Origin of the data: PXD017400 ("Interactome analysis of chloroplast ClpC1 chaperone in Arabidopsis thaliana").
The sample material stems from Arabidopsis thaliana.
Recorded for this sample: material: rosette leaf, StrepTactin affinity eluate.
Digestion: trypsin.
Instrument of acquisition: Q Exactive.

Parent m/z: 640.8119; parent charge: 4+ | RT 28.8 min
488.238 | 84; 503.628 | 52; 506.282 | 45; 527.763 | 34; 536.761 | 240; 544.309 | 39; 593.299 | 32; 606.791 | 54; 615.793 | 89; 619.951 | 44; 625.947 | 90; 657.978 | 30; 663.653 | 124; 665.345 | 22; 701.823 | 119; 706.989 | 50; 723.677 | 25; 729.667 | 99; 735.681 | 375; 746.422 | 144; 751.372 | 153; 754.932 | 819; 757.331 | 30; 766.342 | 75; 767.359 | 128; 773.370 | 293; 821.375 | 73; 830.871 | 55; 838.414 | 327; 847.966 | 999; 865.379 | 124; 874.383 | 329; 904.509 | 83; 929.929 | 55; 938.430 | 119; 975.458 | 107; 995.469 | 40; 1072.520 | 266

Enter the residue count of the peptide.
It has 24 residues.

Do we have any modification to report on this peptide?
No modification to report.

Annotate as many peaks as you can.
y4 (506.282); y5 +S (593.299); y7 +SA (751.372); y8 +S (838.414); y9 +H (975.458); y9^2+ (488.238); y10 +P (1072.520); y10^2+ (536.761); y12^2+ +GT (615.793); y14^2+ +GD (701.823); y15^2+ +E (766.342); y16^2+ +E (830.871); y17^2+ +S (874.383); y18^2+ +K (938.430); y18^3+ (625.947); y19^3+ +L (663.653); y21^3+ +SE (735.681); y22^3+ +L (773.370); y8-NH3 (821.375); y10-H2O^2+ (527.763); y12-H2O^2+ (606.791); y15-H2O^2+ (757.331); y17-H2O^2+ (865.379); y18-NH3^2+ (929.929)

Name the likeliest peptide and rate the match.
ELLSELKSEEGDGTPHSSASPFSR
Conf.: confident, 99%

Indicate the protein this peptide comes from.
Protein HLB1 (HLB1, Q9FHY8), residues 149 to 172; number of other genes with the same peptide: 3.

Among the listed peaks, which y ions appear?
y4, y5, y7, y8, y9, y10, y12, y14, y15, y16, y17, y18, y19, y21 and y22.

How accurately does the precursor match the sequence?
Computed m/z 640.8095, giving +3.7 ppm error.